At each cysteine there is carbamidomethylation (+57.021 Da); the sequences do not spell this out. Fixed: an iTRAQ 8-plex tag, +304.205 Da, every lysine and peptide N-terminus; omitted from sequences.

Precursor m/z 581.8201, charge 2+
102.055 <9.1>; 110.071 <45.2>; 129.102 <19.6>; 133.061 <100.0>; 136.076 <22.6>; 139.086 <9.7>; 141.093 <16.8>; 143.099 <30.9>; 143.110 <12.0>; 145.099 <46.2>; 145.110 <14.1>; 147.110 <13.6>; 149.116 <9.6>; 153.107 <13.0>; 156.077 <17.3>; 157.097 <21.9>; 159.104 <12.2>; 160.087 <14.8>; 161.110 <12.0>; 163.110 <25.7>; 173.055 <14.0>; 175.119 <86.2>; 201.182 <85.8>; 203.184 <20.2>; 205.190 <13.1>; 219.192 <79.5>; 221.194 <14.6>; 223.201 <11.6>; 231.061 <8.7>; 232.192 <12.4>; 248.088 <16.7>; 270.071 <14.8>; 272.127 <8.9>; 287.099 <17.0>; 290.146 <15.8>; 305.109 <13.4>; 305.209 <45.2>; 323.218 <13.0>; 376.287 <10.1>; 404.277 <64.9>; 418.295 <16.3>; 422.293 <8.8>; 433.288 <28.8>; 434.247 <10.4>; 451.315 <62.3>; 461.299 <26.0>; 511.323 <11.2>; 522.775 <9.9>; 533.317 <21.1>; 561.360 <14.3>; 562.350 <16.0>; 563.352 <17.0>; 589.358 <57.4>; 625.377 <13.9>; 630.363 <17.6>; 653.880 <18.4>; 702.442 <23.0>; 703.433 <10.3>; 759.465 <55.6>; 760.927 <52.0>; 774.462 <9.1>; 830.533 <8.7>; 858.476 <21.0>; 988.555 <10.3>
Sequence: VGQLGVGDN - very high, 99%
Error: -3.4 ppm; Order not fixed by the main ion series: none
Interpreted peaks: y1 133.061 | b1 404.277 | b3 589.358 | b5 759.465 | b2 461.299 | b4 702.442 | y3-H2O 287.099 | y2 248.088 | a3 561.360 | y3 305.109 | a1 376.287 | y2-NH3 231.061

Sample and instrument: Species sampled: Penaeus vannamei. Experimental condition: material: hepatopancreas; treatment: white spot syndrome virus infection; time: 12 h post infection. The peptides come from proteins digested with trypsin. Acquired on Q Exactive HF.